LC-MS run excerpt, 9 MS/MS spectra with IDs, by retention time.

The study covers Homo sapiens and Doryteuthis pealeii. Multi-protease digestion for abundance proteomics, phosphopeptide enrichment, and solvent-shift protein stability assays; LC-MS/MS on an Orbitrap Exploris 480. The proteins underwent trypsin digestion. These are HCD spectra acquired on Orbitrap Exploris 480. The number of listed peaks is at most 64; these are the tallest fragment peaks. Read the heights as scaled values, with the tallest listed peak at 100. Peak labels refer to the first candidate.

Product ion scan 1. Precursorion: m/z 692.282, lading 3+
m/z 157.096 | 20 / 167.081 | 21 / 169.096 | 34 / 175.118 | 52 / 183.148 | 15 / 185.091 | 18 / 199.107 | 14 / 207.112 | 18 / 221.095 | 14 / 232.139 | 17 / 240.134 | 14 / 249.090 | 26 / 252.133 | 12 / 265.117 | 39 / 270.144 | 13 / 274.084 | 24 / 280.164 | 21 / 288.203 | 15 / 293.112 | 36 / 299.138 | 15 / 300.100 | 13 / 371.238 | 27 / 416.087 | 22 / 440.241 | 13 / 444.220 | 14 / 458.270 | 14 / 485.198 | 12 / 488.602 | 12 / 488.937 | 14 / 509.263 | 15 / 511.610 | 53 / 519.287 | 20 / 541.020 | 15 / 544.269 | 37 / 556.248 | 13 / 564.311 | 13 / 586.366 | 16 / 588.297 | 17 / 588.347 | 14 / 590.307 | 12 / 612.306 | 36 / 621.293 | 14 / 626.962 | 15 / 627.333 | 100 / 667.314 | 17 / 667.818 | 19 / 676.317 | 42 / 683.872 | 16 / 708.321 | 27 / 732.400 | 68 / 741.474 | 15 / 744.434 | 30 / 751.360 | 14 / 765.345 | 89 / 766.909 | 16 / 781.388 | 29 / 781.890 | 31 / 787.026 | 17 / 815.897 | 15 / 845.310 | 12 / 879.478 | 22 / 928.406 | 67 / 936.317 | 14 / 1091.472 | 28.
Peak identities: 175.118 is y1 +R, 371.238 is y3 +PV, 458.270 is y4 +S, 586.366 is y5 +K, 744.434 is y7 +SA, 249.090 is b2 +M[Oxidation]T, 416.087 is b3 +S[Phospho], 564.311 is y11-H3PO4 2+, 676.317 is y13-H3PO4 2+, 781.388 is y15-H3PO4 2+, 185.091 is b2-CH4SO, 221.095 is a2, 781.890 is y15-H3PO4 2+ M+1
Peptide candidates: {"M[Oxidation]TS[Phospho]PIGS[Phospho]GS[Phospho]EKSAKSPVR": "90%"}
Calculated mass: 2073.8245 Da
Share of listed intensity explained: 21%
Bonds covered: 7 of 17
From protein: Neurofilament protein (NF220, Q25388)
Observed mass: 2073.824 Da

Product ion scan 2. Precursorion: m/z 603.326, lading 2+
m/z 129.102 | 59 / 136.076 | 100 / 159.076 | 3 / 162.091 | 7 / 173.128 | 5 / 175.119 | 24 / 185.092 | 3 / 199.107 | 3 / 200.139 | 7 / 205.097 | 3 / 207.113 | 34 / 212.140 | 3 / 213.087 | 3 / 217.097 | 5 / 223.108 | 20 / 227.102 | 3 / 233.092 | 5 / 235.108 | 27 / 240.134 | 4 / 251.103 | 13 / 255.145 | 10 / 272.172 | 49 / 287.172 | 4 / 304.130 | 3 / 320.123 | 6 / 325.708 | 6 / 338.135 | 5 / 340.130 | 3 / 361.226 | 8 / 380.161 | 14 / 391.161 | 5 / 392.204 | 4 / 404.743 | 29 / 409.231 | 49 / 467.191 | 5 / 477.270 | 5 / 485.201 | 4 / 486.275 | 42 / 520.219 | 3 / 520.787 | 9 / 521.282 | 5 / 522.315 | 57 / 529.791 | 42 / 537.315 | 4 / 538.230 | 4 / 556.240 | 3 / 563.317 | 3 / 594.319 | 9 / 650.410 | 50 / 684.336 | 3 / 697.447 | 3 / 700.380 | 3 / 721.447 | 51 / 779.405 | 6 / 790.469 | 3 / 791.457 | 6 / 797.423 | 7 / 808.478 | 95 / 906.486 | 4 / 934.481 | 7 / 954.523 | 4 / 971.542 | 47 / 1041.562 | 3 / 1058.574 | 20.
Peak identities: 175.119 is y1 +R, 272.172 is y2 +P, 409.231 is y3 +H, 522.315 is y4 +I, 650.410 is y5 +K, 325.708 is y5 2+, 721.447 is y6 +A, 361.226 is y6 2+, 808.478 is y7 +S, 404.743 is y7 2+, 971.542 is y8 +Y, 486.275 is y8 2+, 1058.574 is y9 +S, 529.791 is y9 2+, 235.108 is b2 +FS, 485.201 is b4 +YS, 556.240 is b5 +A, 684.336 is b6 +K, 797.423 is b7 +I, 934.481 is b8 +H, 255.145 is y2-NH3, 392.204 is y3-NH3, 790.469 is y7-H2O, 791.457 is y7-NH3, 954.523 is y8-NH3, 477.270 is y8-H2O 2+, 520.787 is y9-H2O 2+, 521.282 is y9-NH3 2+, 217.097 is b2-H2O, 380.161 is b3-H2O, 467.191 is b4-H2O, 538.230 is b5-H2O, 779.405 is b7-H2O, 207.113 is a2, 906.486 is a8, 594.319 is p-H2O 2+, 159.076 is SA internal, 200.139 is AK internal, 223.108 is SY-CO internal, 233.092 is SY-H2O internal, 251.103 is SY internal, 287.172 is SAK internal, 320.123 is SYS-H2O internal, 338.135 is SYS internal, 136.076 is imm. Y
Peptide candidates: {"FSYSAKIHPR": "99%"}
Calculated mass: 1204.6353 Da
Share of listed intensity explained: 88%
Bonds covered: 9 of 9
Observed mass: 1204.637 Da

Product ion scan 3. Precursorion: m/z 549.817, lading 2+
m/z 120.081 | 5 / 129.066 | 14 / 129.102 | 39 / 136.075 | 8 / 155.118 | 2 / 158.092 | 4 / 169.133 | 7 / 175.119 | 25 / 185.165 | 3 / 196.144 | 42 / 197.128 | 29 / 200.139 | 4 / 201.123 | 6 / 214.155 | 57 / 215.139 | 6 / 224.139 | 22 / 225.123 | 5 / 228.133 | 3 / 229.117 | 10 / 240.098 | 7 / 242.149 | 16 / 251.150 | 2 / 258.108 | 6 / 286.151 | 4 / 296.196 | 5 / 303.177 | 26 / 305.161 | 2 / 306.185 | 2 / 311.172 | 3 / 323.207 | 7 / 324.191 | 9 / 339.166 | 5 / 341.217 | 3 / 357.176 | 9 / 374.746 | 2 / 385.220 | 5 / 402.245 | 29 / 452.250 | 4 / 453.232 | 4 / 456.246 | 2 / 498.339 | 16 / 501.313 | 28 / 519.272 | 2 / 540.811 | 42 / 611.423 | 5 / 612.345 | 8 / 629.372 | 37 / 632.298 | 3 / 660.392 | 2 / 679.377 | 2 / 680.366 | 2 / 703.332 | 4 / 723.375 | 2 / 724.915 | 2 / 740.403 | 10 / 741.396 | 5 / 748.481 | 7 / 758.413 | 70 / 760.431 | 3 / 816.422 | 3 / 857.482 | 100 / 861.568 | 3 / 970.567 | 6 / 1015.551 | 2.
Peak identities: 175.119 is y1 +R, 303.177 is y3 +GA, 402.245 is y4 +V, 501.313 is y5 +V, 629.372 is y6 +Q, 758.413 is y7 +E, 857.482 is y8 +V, 970.567 is y9 +I, 242.149 is b2 +QI, 341.217 is b3 +V, 158.092 is y1-NH3, 286.151 is y3-NH3, 385.220 is y4-NH3, 612.345 is y6-NH3, 740.403 is y7-H2O, 224.139 is b2-H2O, 225.123 is b2-NH3, 323.207 is b3-H2O, 324.191 is b3-NH3, 452.250 is b4-H2O, 453.232 is b4-NH3, 679.377 is b6-H2O, 680.366 is b6-NH3, 214.155 is a2, 540.811 is p-H2O 2+, 129.066 is GA internal, 200.139 is QV-CO internal, 201.123 is VE-CO internal, 228.133 is QV internal, 229.117 is VE internal, 240.098 is EQ-H2O internal, 258.108 is EQ internal, 339.166 is VEQ-H2O internal, 357.176 is VEQ internal, 456.246 is VEQV internal
Peptide candidates: {"QIVEQVVGAR": "99%"}
Calculated mass: 1097.6193 Da
Share of listed intensity explained: 73%
Bonds covered: 8 of 9
Observed mass: 1097.619 Da

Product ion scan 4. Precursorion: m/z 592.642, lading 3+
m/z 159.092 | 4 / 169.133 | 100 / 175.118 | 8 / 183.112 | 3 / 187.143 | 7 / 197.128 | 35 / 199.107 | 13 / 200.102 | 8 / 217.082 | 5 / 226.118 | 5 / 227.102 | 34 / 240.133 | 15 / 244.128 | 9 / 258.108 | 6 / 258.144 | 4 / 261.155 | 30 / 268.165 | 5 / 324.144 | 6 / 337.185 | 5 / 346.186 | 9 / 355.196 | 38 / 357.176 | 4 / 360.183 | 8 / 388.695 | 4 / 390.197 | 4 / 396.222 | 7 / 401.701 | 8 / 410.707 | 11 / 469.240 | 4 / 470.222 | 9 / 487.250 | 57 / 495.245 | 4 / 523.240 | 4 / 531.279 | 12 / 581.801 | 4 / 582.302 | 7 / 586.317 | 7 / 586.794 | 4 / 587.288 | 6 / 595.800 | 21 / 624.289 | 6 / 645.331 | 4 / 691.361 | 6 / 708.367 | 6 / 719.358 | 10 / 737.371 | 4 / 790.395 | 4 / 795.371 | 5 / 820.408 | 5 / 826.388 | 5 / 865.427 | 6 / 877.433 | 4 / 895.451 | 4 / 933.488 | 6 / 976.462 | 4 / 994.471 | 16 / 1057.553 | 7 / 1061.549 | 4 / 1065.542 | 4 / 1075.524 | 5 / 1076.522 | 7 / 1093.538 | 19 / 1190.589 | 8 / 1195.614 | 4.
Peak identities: 261.155 is y2 +KN, 390.197 is y3 +E, 487.250 is y4 +P, 244.128 is y4 2+, 586.317 is y5 +V, 1057.553 is y9, 790.395 is y13 2+, 197.128 is b2 +PV, 268.165 is b3 +A, 396.222 is b4 +Q, 582.302 is b5 +W, 719.358 is b6 +H, 360.183 is b6 2+, 820.408 is b7 +T, 410.707 is b7 2+, 933.488 is b8 +L, 1061.549 is b9 +Q, 531.279 is b9 2+, 1190.589 is b10 +E, 595.800 is b10 2+, 645.331 is b11 2+ +V, 469.240 is y4-H2O, 470.222 is y4-NH3, 826.388 is y7-NH3, 401.701 is b7-H2O 2+, 586.794 is b10-H2O 2+, 587.288 is b10-NH3 2+, 169.133 is a2, 691.361 is a6, 199.107 is PE-CO internal, 200.102 is AQ internal, 227.102 is PE internal, 240.133 is EK-H2O internal, 258.108 is QE internal, 258.144 is EK internal, 324.144 is WH internal, 337.185 is PEK-H2O internal, 355.196 is PEK internal, 357.176 is QEV internal, 523.240 is AQWH internal, 159.092 is imm. W
Peptide candidates: {"PVAQWHTLQEVPEKN": "99%"}
Calculated mass: 1774.9002 Da
Share of listed intensity explained: 80%
Bonds covered: 12 of 14
Observed mass: 1774.904 Da

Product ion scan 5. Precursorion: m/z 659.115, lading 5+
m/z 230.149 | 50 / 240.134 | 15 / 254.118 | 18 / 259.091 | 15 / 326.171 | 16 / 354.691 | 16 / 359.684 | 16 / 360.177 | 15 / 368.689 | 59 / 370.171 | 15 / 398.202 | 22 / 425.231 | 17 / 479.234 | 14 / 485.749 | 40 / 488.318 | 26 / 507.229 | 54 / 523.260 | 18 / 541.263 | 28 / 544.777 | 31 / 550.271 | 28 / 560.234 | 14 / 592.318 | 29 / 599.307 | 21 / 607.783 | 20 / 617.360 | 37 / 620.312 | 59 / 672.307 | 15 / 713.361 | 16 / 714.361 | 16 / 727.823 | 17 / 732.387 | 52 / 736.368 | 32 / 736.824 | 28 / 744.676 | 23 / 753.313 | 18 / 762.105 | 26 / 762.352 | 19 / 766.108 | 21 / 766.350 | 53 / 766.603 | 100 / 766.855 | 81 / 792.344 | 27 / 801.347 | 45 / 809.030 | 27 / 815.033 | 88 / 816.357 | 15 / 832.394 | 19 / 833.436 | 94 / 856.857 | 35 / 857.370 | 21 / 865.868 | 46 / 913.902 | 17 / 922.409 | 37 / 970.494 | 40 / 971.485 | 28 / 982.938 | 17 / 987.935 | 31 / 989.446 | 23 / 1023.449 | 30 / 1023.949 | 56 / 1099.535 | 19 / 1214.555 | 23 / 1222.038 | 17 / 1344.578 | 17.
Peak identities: 488.318 is y4, 617.360 is y5 +E, 732.387 is y6 +D, 833.436 is y7 +T, 970.494 is y8 +H, 485.749 is y8 2+, 1099.535 is y9 +E, 550.271 is y9 2+, 1214.555 is y10 +D, 607.783 is y10 2+, 672.307 is y11 2+ +E, 736.824 is y12 2+ +E, 801.347 is y13 2+ +E, 865.868 is y14 2+ +E, 922.409 is y15 2+ +L, 987.935 is y16 2+ +M, 1023.449 is y17 2+ +A, 1222.038 is y21 2+, 815.033 is y21 3+, 230.149 is b2 +KT, 599.307 is b7, 736.368 is b8 +H, 368.689 is b8 2+, 425.231 is b9 2+ +L, 541.263 is y9-H2O 2+, 727.823 is y12-H2O 2+, 792.344 is y13-H2O 2+, 856.857 is y14-H2O 2+, 913.902 is y15-NH3 2+, 359.684 is b8-H2O 2+, 360.177 is b8-NH3 2+, 259.091 is EE internal, 326.171 is LPN[Deamidated] internal, 370.171 is PGSGA internal, 398.202 is PN[Deamidated]GK internal, 507.229 is PGSGAH internal, 1023.949 is y17 2+ M+1
Peptide candidates: {"KTPGSGAHLPN[Deamidated]GKAMLEEEEDEHTDETLVR": "90%"}
Calculated mass: 3290.5361 Da
Share of listed intensity explained: 62%
Bonds covered: 18 of 29
From protein: Anion exchange protein (Q8I8G6)
Observed mass: 3290.539 Da

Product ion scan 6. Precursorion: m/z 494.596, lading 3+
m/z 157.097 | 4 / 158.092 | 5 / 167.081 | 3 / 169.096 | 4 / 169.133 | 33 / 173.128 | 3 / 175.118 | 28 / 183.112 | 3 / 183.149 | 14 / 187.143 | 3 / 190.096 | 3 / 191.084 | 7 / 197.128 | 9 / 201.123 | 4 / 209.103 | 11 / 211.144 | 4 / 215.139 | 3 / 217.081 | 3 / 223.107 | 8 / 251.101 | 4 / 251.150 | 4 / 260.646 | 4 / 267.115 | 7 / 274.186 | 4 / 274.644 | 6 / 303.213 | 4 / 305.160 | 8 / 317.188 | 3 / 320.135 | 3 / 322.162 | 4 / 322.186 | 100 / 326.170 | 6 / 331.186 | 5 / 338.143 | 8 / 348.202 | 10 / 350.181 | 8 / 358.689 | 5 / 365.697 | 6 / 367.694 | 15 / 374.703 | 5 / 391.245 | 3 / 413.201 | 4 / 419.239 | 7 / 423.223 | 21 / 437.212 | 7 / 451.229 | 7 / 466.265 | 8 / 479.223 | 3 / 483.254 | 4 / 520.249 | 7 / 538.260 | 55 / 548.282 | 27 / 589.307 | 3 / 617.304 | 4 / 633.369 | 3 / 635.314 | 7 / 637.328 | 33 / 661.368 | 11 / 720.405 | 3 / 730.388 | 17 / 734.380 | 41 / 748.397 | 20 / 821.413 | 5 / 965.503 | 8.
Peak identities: 175.118 is y1 +R, 322.186 is y2 +F, 437.212 is y3 +D, 538.260 is y4 +T, 637.328 is y5 +V, 734.380 is y6 +P, 367.694 is y6 2+, 821.413 is y7 +S, 211.144 is b2 +PI, 348.202 is b3 +H, 419.239 is b4 +A, 548.282 is b5 +E, 274.644 is b5 2+, 661.368 is b6 +L, 331.186 is b6 2+, 748.397 is b7 +S, 374.703 is b7 2+, 423.223 is b8 2+ +P, 158.092 is y1-NH3, 305.160 is y2-NH3, 520.249 is y4-H2O, 358.689 is y6-H2O 2+, 730.388 is b7-H2O, 365.697 is b7-H2O 2+, 183.149 is a2, 391.245 is a4, 633.369 is a6, 720.405 is a7, 169.133 is PV-CO internal, 173.128 is LS-CO internal, 183.112 is LS-H2O internal, 197.128 is PV internal, 201.123 is LS internal, 209.103 is HA internal, 217.081 is TD internal, 251.150 is IH internal, 320.135 is HAE-H2O internal, 338.143 is HAE internal, 413.201 is PVTD internal, 451.229 is IHAE internal
Peptide candidates: {"PIHAELSPVTDFR": "99%"}
Calculated mass: 1480.7674 Da
Share of listed intensity explained: 83%
Bonds covered: 11 of 12
From protein: Splicing factor U2AF 35 kDa subunit (U2AF1, Q01081)
Observed mass: 1480.766 Da

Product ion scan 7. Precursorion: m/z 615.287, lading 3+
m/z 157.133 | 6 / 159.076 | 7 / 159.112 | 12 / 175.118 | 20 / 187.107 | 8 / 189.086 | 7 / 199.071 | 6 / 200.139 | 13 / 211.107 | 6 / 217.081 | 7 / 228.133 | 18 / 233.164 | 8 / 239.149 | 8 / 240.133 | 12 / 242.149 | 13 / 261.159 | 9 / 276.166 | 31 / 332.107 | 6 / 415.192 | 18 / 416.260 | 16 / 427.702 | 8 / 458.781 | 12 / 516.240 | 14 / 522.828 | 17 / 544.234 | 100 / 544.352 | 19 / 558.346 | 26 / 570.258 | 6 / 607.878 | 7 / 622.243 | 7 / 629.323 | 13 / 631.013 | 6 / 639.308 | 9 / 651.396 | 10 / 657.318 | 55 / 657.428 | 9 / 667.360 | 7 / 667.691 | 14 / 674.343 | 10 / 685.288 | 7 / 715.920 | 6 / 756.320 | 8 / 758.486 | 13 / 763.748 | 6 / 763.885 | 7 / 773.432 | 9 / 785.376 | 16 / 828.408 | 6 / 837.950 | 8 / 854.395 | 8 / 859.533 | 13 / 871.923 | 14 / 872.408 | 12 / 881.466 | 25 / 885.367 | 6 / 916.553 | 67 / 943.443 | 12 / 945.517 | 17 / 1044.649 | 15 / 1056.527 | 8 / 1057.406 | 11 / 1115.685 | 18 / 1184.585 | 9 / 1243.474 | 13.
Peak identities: 175.118 is y1 +R, 570.258 is y4 +EEH, 685.288 is y5 +D, 756.320 is y6 +A, 885.367 is y7 +E, 1057.406 is y9 +GD, 1243.474 is y11 +GE, 622.243 is y11 2+, 228.133 is b2 +VQ, 211.107 is b2-NH3, 200.139 is a2
Peptide candidates: {"VQFLLGEGDEADEEHR": "90%"}
Calculated mass: 1842.8384 Da
Share of listed intensity explained: 13%
Bonds covered: 8 of 15
From protein: Anion exchange protein (Q8I8G6)
Observed mass: 1842.839 Da

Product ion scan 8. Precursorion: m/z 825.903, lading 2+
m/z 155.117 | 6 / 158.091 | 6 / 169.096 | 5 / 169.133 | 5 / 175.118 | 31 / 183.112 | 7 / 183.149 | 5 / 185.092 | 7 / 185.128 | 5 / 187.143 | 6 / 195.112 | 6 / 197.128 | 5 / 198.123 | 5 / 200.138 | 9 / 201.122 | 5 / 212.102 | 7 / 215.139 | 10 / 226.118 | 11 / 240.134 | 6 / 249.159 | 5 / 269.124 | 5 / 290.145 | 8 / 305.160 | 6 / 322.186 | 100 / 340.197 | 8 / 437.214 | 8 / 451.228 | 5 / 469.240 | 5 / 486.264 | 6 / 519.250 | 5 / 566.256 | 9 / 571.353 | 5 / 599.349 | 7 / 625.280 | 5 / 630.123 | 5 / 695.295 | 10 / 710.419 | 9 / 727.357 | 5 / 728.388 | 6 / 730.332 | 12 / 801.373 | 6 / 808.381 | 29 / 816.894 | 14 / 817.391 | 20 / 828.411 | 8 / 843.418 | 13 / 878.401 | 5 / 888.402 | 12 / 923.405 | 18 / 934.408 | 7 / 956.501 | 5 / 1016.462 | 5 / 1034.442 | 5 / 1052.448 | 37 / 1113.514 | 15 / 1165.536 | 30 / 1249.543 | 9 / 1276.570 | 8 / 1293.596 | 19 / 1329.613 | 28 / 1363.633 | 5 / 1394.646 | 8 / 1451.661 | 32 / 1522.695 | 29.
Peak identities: 175.118 is y1 +R, 322.186 is y2 +F, 437.214 is y3 +D, 566.256 is y4 +E, 695.295 is y5 +E, 808.381 is y6 +I, 923.405 is y7 +N[Deamidated], 1052.448 is y8 +E, 1165.536 is y9 +I, 1293.596 is y10 +Q, 1394.646 is y11 +T, 1451.661 is y12 +G, 1522.695 is y13 +A, 200.138 is b2 +KA, 486.264 is b5 +GTQ, 599.349 is b6 +I, 728.388 is b7 +E, 843.418 is b8 +N[Deamidated], 956.501 is b9 +I, 1329.613 is b12 +EED, 158.091 is y1-NH3, 305.160 is y2-NH3, 1034.442 is y8-H2O, 1276.570 is y10-NH3, 183.112 is b2-NH3, 240.134 is b3-NH3, 340.197 is b4-H2O, 469.240 is b5-NH3, 730.332 is b13-NH3 2+, 571.353 is a6, 816.894 is p-H2O 2+, 817.391 is p-NH3 2+
Peptide candidates: {"KAGTQIEN[Deamidated]IEEDFR": "99%"}
Calculated mass: 1649.7897 Da
Share of listed intensity explained: 72%
Bonds covered: 13 of 13
Observed mass: 1649.791 Da

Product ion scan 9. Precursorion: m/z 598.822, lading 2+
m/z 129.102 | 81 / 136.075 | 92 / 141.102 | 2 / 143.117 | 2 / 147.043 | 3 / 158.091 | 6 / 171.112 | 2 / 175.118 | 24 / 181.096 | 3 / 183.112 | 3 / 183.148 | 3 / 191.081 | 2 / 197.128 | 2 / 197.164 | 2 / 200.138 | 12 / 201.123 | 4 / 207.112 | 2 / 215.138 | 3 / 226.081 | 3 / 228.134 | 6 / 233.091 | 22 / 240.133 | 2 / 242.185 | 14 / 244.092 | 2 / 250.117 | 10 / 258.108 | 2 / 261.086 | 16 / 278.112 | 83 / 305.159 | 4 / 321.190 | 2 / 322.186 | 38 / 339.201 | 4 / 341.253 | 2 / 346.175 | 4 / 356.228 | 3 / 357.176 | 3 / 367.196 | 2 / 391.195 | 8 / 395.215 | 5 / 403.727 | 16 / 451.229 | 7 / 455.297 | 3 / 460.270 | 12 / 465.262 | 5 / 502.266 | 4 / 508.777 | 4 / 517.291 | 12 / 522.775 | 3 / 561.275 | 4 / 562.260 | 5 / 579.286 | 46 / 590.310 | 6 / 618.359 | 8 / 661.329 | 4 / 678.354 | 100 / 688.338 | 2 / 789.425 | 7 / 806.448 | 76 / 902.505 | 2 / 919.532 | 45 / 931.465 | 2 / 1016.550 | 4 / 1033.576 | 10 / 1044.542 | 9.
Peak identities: 175.118 is y1 +R, 322.186 is y2 +F, 451.229 is y3 +E, 579.286 is y4 +Q, 678.354 is y5 +V, 806.448 is y6 +K, 403.727 is y6 2+, 919.532 is y7 +L, 460.270 is y7 2+, 1033.576 is y8 +N, 517.291 is y8 2+, 278.112 is b2 +YN, 391.195 is b3 +L, 618.359 is b5 +KV, 158.091 is y1-NH3, 305.159 is y2-NH3, 561.275 is y4-H2O, 562.260 is y4-NH3, 661.329 is y5-NH3, 789.425 is y6-NH3, 395.215 is y6-NH3 2+, 902.505 is y7-NH3, 1016.550 is y8-NH3, 508.777 is y8-NH3 2+, 261.086 is b2-NH3, 502.266 is b4-NH3, 250.117 is a2, 590.310 is p-NH3 2+, 200.138 is NL-CO internal, 228.134 is NL internal, 242.185 is LK internal, 258.108 is QE internal, 341.253 is LKV internal, 356.228 is NLK internal, 357.176 is VQE internal, 455.297 is NLKV internal, 136.075 is imm. Y
Peptide candidates: {"YNLKVQEFR": "99%"}
Calculated mass: 1195.6350 Da
Share of listed intensity explained: 80%
Bonds covered: 8 of 8
Observed mass: 1195.629 Da